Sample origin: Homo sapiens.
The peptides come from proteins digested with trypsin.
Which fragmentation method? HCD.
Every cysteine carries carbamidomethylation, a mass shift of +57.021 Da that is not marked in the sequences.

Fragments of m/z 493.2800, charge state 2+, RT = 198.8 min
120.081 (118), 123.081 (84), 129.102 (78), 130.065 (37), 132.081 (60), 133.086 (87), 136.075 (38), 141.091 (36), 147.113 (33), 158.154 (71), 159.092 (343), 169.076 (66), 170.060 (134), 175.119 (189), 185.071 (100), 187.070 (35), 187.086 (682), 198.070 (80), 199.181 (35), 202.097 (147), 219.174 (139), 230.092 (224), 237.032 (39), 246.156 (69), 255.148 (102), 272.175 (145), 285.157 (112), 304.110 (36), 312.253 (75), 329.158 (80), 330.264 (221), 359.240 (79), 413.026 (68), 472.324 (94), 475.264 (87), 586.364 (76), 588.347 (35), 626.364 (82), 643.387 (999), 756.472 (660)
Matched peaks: 159.09 imm(W); 175.12 y1; 202.10 a1; 230.09 b1; 246.16 y2; 285.16 LGN internal; 359.24 y3; 472.32 y4; 586.36 y5; 626.36 y6-NH3; 643.39 y6; 756.47 y7
Putative peptide: [Carbamyl]-WLGNLLAR
ID confidence: near certain
PTMs: carbamylation on the N-terminus
Formula: C45H72N14O11
Calculated monoisotopic mass: 984.5505 Da